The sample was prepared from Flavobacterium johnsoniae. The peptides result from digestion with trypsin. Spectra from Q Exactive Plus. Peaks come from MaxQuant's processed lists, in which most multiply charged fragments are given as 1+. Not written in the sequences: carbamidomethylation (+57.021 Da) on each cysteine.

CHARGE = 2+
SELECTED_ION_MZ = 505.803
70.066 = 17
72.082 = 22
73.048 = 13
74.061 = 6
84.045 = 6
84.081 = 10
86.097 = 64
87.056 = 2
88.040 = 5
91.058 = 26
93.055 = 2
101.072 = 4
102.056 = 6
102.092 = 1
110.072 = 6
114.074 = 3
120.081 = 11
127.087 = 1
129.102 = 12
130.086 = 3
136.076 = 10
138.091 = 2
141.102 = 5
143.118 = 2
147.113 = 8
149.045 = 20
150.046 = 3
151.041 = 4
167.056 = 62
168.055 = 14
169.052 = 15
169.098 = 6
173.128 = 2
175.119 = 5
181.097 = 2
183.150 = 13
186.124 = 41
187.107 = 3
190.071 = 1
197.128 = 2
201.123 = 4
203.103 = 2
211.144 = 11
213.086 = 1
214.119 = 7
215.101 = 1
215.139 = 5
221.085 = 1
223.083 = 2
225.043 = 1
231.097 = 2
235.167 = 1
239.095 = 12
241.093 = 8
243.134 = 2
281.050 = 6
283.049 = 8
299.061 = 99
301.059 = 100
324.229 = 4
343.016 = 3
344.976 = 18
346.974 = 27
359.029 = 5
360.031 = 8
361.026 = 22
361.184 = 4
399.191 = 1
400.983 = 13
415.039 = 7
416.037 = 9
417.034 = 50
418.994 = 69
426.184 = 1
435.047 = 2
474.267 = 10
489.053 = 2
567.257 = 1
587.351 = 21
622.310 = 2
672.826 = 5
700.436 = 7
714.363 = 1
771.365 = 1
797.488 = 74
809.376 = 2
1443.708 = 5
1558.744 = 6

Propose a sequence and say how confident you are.
NVPLILGER, near certain, 99%

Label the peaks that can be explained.
imm P at 70.07 | imm V at 72.08 | imm E-H2O at 84.05 | imm L/I at 86.10 | a1 at 87.06 | imm E at 102.06 | y1 at 175.12 | a2 at 186.12 | b2 at 214.12 | int. PLI at 324.23 | y3 at 361.18 | y4 at 474.27 | y5 at 587.35 | y6 at 700.44 | y7 at 797.49